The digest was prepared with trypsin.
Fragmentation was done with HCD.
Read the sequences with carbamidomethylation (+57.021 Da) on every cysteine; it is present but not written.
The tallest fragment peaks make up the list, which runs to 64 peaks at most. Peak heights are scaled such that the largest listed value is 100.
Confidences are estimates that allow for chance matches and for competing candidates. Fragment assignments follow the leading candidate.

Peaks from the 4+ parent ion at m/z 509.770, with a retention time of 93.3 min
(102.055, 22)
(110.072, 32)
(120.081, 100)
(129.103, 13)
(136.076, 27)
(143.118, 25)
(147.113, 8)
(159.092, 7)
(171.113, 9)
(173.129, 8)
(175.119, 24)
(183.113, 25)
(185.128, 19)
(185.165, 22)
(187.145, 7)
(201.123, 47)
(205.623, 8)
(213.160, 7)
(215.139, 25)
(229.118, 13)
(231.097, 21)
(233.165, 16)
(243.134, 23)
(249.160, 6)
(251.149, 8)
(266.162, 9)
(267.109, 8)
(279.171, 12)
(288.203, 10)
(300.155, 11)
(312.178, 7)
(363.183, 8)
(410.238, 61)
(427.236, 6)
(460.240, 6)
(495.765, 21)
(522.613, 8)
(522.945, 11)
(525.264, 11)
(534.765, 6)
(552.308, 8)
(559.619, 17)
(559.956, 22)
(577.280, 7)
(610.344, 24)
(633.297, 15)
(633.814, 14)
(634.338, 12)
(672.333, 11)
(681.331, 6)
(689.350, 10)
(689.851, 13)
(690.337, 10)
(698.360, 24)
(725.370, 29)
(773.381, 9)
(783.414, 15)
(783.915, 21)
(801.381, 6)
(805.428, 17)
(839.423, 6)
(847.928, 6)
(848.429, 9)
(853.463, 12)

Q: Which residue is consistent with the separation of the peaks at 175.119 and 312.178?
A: The gap amounts to 137.059; the matching residue is histidine (H) at residue mass 137.059.

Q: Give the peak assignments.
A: 175.119 [y1 +R]; 312.178 [y2 +H]; 610.344 [y5 +GQI]; 725.370 [y6 +N[+0.9840]]; 853.463 [y7 +K]; 427.236 [y7^2+]; 495.765 [y8^2+ +H]; 552.308 [y9^2+ +L]; 698.360 [y11^2+ +EY]; 783.414 [y13^2+ +GL]; 522.613 [y13^3+]; 847.928 [y14^2+ +E]; 229.118 [b2 +EV]; 689.350 [y11-H2O^2+]; 689.851 [y11-NH3^2+]; 839.423 [y14-NH3^2+]; 102.055 [a1]; 201.123 [a2]; 300.155 [int LEG]; 110.072 [immonium H]; 136.076 [immonium Y]; 522.945 [y13^3+ iso1]; 783.915 [y13^2+ iso1]; 848.429 [y14^2+ iso1]

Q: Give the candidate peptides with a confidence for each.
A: EVLEGLEYLHKN[+0.9840]GQIHR [0.99]

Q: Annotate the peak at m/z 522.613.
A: Peak m/z 522.613 -> y13^3+: the last 13 residues (GLEYLHKNGQIHR), charge 3+.

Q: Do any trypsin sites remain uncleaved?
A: 1; cleavage was missed after K11.

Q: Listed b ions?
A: b2.

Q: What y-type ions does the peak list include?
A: y1, y2, y5, y6, y7, y8, y9, y11, y13 and y14.